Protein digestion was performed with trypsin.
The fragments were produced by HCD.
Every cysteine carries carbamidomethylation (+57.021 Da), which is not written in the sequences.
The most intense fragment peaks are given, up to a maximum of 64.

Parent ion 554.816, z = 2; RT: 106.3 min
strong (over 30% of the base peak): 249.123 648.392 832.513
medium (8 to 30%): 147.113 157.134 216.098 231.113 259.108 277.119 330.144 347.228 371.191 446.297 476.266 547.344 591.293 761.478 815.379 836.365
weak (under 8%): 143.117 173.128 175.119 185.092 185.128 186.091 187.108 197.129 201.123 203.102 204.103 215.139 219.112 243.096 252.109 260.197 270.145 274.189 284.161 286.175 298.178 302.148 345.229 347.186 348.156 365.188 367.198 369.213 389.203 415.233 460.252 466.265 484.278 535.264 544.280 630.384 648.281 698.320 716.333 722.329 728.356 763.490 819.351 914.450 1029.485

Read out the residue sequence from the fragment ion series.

Precursor neutral mass is 1107.617 Da (m/z 554.816, charge state 2+).

Starting from water plus a proton (19.018), the y series reads from the C-terminus:
y1 147.113: +128.095 = K
y2 260.197: +113.084 = L/I
y3 347.228: +87.031 = S
y4 446.297: +99.069 = V
y5 547.344: +101.047 = T
y6 648.392: +101.048 = T
y7 761.478: +113.086 = L/I
y8 832.513: +71.035 = A
The whole peptide (MH+) lies 276.11 above the last y ion, matching a mass that would fit E + F

The b ions, taken from the N-terminus, build up from a proton (1.007):
b2 277.119: +276.112 = a mass that would fit E + F
b3 348.156: +71.037 = A

Sequence with mass gaps: <gap 276.112>ALTTVSLK. L stands for leucine or isoleucine, which have the same mass.

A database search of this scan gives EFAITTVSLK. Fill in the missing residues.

The gap of 276.112 is EF, calculated 276.111.
Calculated mass 1107.618 Da; observed 1107.617 Da.

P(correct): 99%
What each peak is: 147.113 is y1, 157.134 is AI-CO internal, 173.128 is TV-CO internal, 185.092 is TT-H2O internal, 185.128 is AI internal, 187.108 is VS internal, 197.129 is IT-H2O internal, 201.123 is TV internal, 203.102 is TT internal, 215.139 is IT internal, 219.112 is FA internal, 249.123 is a2, 259.108 is b2-H2O, 260.197 is y2, 277.119 is b2, 286.175 is AIT internal, 330.144 is b3-H2O, 347.228 is y3, 348.156 is b3, 389.203 is TTVS internal, 446.297 is y4, 544.280 is b5-H2O, 547.344 is y5, 630.384 is y6-H2O, 648.392 is y6, 761.478 is y7, 832.513 is y8
Likely also present: TNVGLFDVSHMGEVR, 3+, precursor 554.28. Ions: 175.119 is y1, 216.098 is b2, 274.189 is y2, 460.252 is y4, 591.293 is y5, 815.379 is y7, 914.450 is y8, 1029.485 is y9